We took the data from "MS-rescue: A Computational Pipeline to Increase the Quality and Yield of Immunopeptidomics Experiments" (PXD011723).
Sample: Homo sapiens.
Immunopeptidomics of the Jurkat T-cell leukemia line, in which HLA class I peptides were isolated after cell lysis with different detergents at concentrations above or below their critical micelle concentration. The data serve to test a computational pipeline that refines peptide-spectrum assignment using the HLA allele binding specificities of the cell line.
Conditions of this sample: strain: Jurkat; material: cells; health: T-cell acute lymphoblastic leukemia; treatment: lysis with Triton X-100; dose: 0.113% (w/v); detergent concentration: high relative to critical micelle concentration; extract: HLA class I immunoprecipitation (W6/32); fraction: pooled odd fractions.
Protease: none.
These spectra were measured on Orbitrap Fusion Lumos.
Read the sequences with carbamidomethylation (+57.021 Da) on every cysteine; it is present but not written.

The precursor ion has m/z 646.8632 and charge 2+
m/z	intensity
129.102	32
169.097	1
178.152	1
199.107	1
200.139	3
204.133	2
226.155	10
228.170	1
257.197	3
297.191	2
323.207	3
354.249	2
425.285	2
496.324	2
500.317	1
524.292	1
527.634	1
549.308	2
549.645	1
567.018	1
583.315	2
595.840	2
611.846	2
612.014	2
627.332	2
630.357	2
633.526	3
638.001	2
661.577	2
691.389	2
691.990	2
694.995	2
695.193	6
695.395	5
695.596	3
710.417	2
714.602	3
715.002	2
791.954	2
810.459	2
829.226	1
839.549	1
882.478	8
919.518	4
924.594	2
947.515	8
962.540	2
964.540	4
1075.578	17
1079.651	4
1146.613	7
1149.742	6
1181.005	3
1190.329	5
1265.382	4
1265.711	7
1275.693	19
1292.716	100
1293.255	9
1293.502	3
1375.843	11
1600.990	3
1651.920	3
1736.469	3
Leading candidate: RINVVNNHQAK
Confidence: good
Alternatives: -
Molecular formula: C54H93N21O16
Intensity explained: 49%
Backbone bonds with an ion: 4 of 10
Taxon: Homo sapiens
Order not fixed by the main ion series: R1-N7
Ion assignments: 129.102 = y1-H2O+; 200.139 = y2-H2O+; 810.459 = b7+; 919.518 = a8+; 947.515 = b8+; 1075.578 = b9+; 1146.613 = b10+; 1292.716 = precursor+